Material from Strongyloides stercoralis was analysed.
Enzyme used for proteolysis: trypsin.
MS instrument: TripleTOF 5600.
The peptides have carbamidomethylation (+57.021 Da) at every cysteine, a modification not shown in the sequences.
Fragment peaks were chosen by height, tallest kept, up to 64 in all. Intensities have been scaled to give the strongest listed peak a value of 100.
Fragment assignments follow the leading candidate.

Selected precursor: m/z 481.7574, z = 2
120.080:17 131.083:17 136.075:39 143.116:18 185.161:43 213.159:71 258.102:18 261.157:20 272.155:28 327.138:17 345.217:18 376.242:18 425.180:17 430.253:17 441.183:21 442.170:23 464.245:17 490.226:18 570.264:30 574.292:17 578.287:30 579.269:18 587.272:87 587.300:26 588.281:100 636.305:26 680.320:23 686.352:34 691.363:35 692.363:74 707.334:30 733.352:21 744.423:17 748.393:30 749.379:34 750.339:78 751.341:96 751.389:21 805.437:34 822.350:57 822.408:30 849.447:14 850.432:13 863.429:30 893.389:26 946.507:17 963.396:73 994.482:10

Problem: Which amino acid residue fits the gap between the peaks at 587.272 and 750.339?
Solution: The two peaks differ by 163.067; this matches tyrosine (Y), residue mass 163.063.

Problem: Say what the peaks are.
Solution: 261.157 y2+, 490.226 y4+, 587.272 y5+, 750.339 y6+, 863.429 y7+, 213.159 b2+, 185.161 a2+, 136.075 Imm-Y

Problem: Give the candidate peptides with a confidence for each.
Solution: VLYPNDNK (prob. 0.99)

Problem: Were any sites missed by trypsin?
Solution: There are none.